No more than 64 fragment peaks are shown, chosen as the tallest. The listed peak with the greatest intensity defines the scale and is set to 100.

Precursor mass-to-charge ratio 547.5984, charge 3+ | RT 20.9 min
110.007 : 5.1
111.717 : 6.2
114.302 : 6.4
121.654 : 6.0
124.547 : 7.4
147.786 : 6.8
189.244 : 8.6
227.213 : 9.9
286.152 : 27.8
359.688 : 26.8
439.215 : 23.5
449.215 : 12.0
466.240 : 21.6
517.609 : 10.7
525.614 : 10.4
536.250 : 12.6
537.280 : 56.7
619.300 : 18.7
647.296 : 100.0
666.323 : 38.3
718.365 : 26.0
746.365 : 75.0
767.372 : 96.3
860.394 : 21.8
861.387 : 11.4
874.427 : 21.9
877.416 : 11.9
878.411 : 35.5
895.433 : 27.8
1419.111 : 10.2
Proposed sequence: SQRSGMVQTEAQYR - very likely
Chemical formula: C66H109N23O24S
Monoisotopic mass: 1639.7737 Da
Precursor mass error: -0.2 ppm
Matched intensity: 75%
Bond coverage: 6 of 13
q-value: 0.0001
Organism: Homo sapiens
Measured neutral mass: 1639.773 Da
Order not fixed by the main ion series: S1-M6, Q12-R14
Ions assigned:
y3: 466.240
y4: 537.280
y5: 666.323
y6: 767.372
y7: 895.433
b6: 647.296
b7: 746.365
b8: 874.427
y3-NH3: 449.215
y7-H2O: 877.416
y7-NH3: 878.411
y7-H2O^2: 439.215
a6: 619.300
a7: 718.365

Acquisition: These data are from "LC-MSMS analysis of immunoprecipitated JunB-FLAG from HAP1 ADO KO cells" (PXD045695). Sample: Homo sapiens. Recorded for this sample: strain: HAP1; material: cells; genotype: ADO knockout, transfected with JUNB-FLAG plasmid; health: chronic myelogenous leukemia derived cell line; treatment: non-targeting control siRNA; dose: 25 nM siRNA; medium: IMDM; extract: JUNB-FLAG immunoprecipitation (Flag-Trap), Arg-C digest. The instrument in this experiment was Orbitrap Eclipse; ions were fragmented by HCD.